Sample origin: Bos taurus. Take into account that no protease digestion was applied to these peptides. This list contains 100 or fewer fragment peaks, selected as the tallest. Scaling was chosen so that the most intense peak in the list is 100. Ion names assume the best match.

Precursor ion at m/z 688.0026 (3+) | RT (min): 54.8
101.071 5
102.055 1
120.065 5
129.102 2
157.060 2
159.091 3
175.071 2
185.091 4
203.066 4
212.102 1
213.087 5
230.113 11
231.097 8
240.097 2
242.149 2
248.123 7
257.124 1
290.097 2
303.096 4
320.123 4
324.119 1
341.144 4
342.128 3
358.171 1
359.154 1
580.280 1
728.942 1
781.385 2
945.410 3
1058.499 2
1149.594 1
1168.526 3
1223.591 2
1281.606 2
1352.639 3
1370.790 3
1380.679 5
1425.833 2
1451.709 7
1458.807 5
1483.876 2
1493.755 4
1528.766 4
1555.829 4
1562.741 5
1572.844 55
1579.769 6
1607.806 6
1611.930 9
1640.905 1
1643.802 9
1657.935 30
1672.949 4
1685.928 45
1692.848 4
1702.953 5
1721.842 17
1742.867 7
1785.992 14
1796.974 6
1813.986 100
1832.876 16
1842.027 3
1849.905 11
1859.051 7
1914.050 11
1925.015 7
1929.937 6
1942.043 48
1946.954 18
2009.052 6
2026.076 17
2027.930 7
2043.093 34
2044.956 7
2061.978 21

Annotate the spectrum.
  101.07 Q immonium
  159.09 W immonium
  185.09 a2
  213.09 b2
  320.12 y2
  324.12 b3-NH3
  341.14 b3
  781.39 b7
  1168.53 y9
  1281.61 y10
  1380.68 y11
  1493.76 y12
  1607.81 y13
  1643.80 b14
  1721.84 y14
  1742.87 b15
  1832.88 y15-NH3
  1849.91 y15
  1929.94 y16-NH3
  1946.95 y16
  2061.98 precursor

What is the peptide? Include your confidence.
{"DPQNNLVIFHRGDHVWD": 0.99}
Probable second peptide in the scan: SDSVTIFRSRPVINIQQT, 3+, precursor 687.71. Ions: y1 120.07, b2 203.07, y2 248.12, b3 290.10, b10 1149.59, b13 1458.81, b14 1572.84, y14 1672.95, b15 1685.93, b16 1813.99, y16 1859.05, b17 1942.04